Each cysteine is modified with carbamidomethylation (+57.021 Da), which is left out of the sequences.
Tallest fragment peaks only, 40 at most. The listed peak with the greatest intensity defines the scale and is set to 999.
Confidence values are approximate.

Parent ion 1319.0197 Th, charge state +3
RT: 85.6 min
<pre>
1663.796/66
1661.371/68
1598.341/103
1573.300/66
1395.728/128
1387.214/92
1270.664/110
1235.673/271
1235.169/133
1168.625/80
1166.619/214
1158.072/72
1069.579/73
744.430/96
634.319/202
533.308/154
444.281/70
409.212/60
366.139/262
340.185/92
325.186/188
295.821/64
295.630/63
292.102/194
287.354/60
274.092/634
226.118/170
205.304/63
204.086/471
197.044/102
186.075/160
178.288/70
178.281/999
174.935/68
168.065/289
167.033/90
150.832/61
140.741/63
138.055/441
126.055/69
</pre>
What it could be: {"YPLEIKPPNQPLAAIDSENVENDKLPPPLQPQVYAG": 0.60}
Observed mass: 3954.037 Da
Fragment matches: {"409.21": "y4", "634.32": "y6", "1069.58": "y10", "1166.62": "y11", "744.43": "b6", "1661.37": "b30^2"}

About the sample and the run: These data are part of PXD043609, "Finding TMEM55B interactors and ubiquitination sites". The sample under study is from Homo sapiens. The sample: strain: U2OS; material: cells; genotype: overexpression of TMEM55B-GFP; extract: GFP immunoprecipitation, gel bands. Digestion protease: trypsin. Instrument: Orbitrap Fusion Lumos; fragmentation: HCD.